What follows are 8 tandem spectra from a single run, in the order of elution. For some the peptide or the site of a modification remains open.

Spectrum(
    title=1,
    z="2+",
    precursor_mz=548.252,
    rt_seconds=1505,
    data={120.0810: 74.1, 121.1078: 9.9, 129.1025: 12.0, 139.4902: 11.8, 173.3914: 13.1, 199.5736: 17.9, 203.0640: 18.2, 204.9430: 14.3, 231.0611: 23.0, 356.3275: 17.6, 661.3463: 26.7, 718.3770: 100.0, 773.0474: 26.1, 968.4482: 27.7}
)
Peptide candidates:
1. DDFGGSQLEK (prob. 90%)
Matched intensity: 65%
Precursor neutral mass: 1094.489 Da
Identified fragments: 661.3463 y6 | 718.3770 y7 | 231.0611 b2 | 129.1025 y1-H2O | 203.0640 a2 | 120.0810 imm F

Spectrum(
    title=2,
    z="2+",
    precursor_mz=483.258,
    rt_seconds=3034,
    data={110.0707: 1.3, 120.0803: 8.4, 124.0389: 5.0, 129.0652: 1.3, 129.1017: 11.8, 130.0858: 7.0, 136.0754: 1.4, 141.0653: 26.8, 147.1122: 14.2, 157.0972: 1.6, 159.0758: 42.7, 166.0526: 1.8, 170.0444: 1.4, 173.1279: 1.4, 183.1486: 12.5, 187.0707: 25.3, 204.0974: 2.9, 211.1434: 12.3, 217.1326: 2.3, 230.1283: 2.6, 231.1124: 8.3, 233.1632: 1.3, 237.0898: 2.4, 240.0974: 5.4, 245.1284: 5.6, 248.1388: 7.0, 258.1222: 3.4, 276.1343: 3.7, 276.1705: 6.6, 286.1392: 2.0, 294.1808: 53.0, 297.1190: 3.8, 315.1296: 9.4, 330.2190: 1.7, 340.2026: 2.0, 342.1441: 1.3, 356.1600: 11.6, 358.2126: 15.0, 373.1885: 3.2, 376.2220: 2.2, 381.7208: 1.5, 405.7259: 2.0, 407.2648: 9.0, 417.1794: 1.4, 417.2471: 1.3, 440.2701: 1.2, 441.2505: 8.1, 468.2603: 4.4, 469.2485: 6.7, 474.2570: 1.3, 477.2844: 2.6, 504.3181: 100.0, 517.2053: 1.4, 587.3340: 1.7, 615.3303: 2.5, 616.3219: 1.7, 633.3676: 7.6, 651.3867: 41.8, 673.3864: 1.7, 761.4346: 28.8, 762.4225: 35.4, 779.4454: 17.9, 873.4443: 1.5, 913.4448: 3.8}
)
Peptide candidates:
1. GEQFPIFK (prob. 99%)
Matched intensity: 73%
Precursor neutral mass: 964.501 Da
Identified fragments: 147.1122 y1 | 294.1808 y2 | 407.2648 y3 | 504.3181 y4 | 651.3867 y5 | 779.4454 y6 | 187.0707 b2 | 315.1296 b3 | 129.1017 y1-H2O | 130.0858 y1-NH3 | 276.1705 y2-H2O | 762.4225 y6-NH3 | 297.1190 b3-H2O | 159.0758 a2 | 474.2570 precursor-H2O^2+ | 183.1486 int PI-CO | 211.1434 int PI | 217.1326 int FP-CO | 245.1284 int FP | 248.1388 int QF-CO | 276.1343 int QF | 358.2126 int FPI | 373.1885 int QFP | 120.0803 imm F

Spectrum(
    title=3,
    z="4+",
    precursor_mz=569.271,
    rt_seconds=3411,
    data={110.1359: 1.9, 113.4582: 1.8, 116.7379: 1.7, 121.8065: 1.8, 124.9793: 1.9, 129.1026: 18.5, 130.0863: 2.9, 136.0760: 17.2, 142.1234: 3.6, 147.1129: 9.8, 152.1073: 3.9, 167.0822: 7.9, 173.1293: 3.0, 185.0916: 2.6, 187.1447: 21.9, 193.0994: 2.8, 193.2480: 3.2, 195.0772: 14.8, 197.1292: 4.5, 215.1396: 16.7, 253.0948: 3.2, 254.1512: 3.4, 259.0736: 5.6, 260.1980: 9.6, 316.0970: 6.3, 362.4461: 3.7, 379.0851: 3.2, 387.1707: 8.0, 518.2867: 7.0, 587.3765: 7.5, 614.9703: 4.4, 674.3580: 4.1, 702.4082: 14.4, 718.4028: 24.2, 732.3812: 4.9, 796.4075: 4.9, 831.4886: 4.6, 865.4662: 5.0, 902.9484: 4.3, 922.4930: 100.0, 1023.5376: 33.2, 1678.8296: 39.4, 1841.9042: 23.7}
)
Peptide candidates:
1. EM(+15.99)GVYSELHDHEISIEEIK (prob. 90%)
Matched intensity: 37%
Precursor neutral mass: 2273.055 Da
Identified fragments: 147.1129 y1 | 260.1980 y2 | 518.2867 y4 | 718.4028 y6 | 831.4886 y7 | 796.4075 y13^2+ | 1678.8296 y14 | 1841.9042 y15 | 129.1026 y1-H2O | 130.0863 y1-NH3 | 259.0736 b2-H2O | 316.0970 b3-H2O | 136.0760 imm Y

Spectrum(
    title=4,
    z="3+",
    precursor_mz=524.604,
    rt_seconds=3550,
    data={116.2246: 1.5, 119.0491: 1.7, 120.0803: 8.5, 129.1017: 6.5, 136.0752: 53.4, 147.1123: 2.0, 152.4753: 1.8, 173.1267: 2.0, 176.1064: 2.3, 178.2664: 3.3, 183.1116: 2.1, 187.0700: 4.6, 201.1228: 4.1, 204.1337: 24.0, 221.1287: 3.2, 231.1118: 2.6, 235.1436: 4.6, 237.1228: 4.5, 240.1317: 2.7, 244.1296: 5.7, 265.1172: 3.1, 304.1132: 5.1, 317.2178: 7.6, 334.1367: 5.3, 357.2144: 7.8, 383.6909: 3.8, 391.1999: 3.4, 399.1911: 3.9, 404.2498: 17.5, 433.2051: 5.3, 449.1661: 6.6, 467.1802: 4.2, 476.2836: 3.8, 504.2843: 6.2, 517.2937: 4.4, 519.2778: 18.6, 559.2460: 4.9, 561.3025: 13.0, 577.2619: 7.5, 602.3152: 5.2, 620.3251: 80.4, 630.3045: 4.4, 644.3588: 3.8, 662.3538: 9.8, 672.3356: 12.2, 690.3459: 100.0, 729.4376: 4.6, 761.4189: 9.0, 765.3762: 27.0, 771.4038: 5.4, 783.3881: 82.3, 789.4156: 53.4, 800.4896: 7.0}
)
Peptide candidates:
1. KDIFGEVYTDSIGK (prob. 99%)
Matched intensity: 88%
Precursor neutral mass: 1570.790 Da
Identified fragments: 147.1123 y1 | 204.1337 y2 | 317.2178 y3 | 404.2498 y4 | 519.2778 y5 | 620.3251 y6 | 783.3881 y7 | 244.1296 b2 | 357.2144 b3 | 504.2843 b4 | 561.3025 b5 | 690.3459 b6 | 789.4156 b7 | 129.1017 y1-H2O | 602.3152 y6-H2O | 765.3762 y7-H2O | 672.3356 b6-H2O | 771.4038 b7-H2O | 476.2836 a4 | 662.3538 a6 | 761.4189 a7 | 173.1267 int SI-CO | 183.1116 int SI-H2O | 187.0700 int GE | 201.1228 int SI | 237.1228 int YT-CO | 265.1172 int YT | 304.1132 int TDS | 433.2051 int DIFG | 467.1802 int YTDS | 120.0803 imm F | 136.0752 imm Y

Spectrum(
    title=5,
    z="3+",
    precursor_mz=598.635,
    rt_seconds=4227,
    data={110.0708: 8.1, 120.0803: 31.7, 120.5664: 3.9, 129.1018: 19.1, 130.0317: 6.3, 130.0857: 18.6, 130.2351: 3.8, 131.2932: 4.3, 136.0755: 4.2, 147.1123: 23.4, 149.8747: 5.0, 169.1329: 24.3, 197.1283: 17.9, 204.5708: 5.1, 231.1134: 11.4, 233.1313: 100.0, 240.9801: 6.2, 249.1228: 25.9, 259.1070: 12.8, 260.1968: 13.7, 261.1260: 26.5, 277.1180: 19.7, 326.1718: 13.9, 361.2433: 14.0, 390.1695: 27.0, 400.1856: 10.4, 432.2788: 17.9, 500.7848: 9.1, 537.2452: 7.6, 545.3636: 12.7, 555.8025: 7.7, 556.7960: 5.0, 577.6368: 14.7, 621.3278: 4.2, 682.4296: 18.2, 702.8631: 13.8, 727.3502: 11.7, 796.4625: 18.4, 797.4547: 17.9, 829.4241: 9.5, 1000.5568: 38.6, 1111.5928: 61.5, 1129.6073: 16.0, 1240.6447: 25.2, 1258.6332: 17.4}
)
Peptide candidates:
1. M(+15.99)LEFEQGFNHLATLK (prob. 99%)
Matched intensity: 77%
Precursor neutral mass: 1792.883 Da
Identified fragments: 147.1123 y1 | 260.1968 y2 | 361.2433 y3 | 432.2788 y4 | 545.3636 y5 | 682.4296 y6 | 796.4625 y7 | 1000.5568 y9 | 500.7848 y9^2+ | 702.8631 y12^2+ | 261.1260 b2 | 390.1695 b3 | 537.2452 b4 | 129.1018 y1-H2O | 130.0857 y1-NH3 | 1111.5928 y10-NH3 | 555.8025 y10-H2O^2+ | 1240.6447 y11-NH3 | 197.1283 b2-CH4SO | 326.1718 b3-CH4SO | 233.1313 a2 | 249.1228 int EF-CO | 259.1070 int EF-H2O | 277.1180 int EF | 110.0708 imm H | 120.0803 imm F

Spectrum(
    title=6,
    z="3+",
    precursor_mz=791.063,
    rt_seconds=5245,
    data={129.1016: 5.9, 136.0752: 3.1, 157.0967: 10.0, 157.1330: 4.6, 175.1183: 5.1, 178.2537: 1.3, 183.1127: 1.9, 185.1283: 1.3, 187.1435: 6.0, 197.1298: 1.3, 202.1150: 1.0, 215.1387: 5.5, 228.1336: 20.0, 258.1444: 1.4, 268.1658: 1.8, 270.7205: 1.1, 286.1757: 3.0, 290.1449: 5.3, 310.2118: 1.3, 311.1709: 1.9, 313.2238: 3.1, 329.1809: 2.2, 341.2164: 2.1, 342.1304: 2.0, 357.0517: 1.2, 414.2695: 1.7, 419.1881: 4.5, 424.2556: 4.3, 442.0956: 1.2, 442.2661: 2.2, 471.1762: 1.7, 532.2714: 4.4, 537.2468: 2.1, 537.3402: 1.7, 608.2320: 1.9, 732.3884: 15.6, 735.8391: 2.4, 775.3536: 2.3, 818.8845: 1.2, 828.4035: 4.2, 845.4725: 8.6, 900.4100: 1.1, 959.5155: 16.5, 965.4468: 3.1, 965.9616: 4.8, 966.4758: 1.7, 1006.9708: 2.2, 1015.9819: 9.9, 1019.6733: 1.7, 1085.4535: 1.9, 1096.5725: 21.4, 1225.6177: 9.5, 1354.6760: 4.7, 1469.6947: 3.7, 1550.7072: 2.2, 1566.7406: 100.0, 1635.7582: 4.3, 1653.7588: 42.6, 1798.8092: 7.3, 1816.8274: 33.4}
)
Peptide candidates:
1. GVAITLYSPDEEHNISLIEDR (prob. 99%)
Matched intensity: 89%
Precursor neutral mass: 2370.167 Da
Identified fragments: 175.1183 y1 | 290.1449 y2 | 419.1881 y3 | 532.2714 y4 | 732.3884 y6 | 845.4725 y7 | 959.5155 y8 | 1096.5725 y9 | 1225.6177 y10 | 1469.6947 y12 | 1566.7406 y13 | 1653.7588 y14 | 1816.8274 y15 | 1015.9819 y17^2+ | 157.0967 b2 | 228.1336 b3 | 341.2164 b4 | 442.2661 b5 | 775.3536 y13-NH3^2+ | 1635.7582 y14-H2O | 818.8845 y14-NH3^2+ | 1798.8092 y15-H2O | 900.4100 y15-NH3^2+ | 1006.9708 y17-H2O^2+ | 424.2556 b5-H2O | 537.3402 b6-H2O | 129.1016 a2 | 313.2238 a4 | 414.2695 a5 | 157.1330 int AI-CO | 185.1283 int AI | 187.1435 int IT-CO | 197.1298 int IT-H2O | 215.1387 int IT | 268.1658 int AIT-H2O | 286.1757 int AIT | 342.1304 int PDE | 608.2320 int PDEEH | 136.0752 imm Y

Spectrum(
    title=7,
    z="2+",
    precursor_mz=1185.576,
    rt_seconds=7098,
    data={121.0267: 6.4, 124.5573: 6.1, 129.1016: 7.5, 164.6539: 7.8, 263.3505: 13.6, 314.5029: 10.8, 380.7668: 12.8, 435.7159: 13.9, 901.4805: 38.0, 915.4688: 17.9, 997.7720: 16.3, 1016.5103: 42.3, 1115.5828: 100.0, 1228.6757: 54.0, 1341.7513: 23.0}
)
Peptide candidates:
1. YEGFGPSGSM(+15.99)LIVDALTNNVNR (prob. 60%)
2. other (prob. 40%)
Precursor neutral mass: 2369.137 Da
Identified fragments: 901.4805 y8 | 1016.5103 y9 | 1115.5828 y10 | 1228.6757 y11 | 1341.7513 y12

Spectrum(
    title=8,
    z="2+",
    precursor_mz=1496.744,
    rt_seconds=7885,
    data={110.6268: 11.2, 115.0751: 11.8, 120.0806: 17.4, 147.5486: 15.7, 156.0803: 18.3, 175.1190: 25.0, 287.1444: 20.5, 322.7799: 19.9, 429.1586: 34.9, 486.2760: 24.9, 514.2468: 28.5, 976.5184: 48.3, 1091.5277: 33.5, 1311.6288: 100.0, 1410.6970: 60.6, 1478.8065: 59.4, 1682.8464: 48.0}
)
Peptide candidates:
1. ASEIPESDLADLDILVGYDGGINEAFLR (prob. 60%)
2. other (prob. 40%)
Precursor neutral mass: 2991.473 Da
Identified fragments: 175.1190 y1 | 976.5184 y9 | 1311.6288 y12 | 1410.6970 y13 | 429.1586 int PESD | 120.0806 imm F

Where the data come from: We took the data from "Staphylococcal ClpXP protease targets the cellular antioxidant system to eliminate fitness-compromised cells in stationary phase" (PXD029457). Source organism: Staphylococcus aureus. 100 µg protein reduced (DTT), alkylated (iodoacetamide), trypsin digested, C18 cleaned; 500 ng on 50 cm PepMap C18 nanoLC, 155 min gradient; Orbitrap Fusion Lumos DDA, HCD, MS1 120k, MS2 30k. Protein cleavage by trypsin. Instrument = Orbitrap Fusion Lumos.